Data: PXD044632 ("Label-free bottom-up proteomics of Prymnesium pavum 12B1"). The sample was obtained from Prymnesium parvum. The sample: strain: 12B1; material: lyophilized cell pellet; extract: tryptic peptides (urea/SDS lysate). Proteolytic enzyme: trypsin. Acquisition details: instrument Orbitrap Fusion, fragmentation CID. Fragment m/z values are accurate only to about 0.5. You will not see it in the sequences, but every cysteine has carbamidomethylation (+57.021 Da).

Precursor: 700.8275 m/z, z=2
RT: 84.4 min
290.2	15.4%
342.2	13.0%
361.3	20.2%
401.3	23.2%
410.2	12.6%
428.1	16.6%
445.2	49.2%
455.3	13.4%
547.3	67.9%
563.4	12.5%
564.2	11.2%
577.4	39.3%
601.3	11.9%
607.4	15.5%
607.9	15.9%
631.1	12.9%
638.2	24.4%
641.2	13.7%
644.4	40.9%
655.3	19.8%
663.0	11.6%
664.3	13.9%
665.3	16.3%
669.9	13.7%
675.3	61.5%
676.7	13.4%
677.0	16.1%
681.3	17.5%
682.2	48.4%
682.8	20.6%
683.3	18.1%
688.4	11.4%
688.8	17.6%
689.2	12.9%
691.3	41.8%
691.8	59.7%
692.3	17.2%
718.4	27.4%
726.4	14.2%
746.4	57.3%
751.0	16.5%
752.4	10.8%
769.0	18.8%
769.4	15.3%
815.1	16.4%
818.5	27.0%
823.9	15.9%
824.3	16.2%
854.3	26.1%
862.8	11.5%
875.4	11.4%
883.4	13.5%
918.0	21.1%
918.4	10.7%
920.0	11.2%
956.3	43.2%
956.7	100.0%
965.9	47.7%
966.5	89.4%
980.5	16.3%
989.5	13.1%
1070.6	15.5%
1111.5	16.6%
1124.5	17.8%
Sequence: ADSGNPLAQWADR
Estimated confidence: 0.99
Could also be: none
PTMs: none
Intensity explained: 36%
Cleavages seen: 8 of 12
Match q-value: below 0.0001
Precursor neutral mass: 1399.640 Da
Explained peaks: {"y2": 290.2, "y3": 361.3, "y4": 547.3, "y5": 675.3, "y6": 746.4, "y8": 956.7, "y9": 1070.6, "y11^2": 607.9, "b5": 445.2, "b7": 655.3, "b8": 726.4, "b9": 854.3, "b11": 1111.5, "b5-NH3": 428.1, "precursor-H2O^2": 691.8}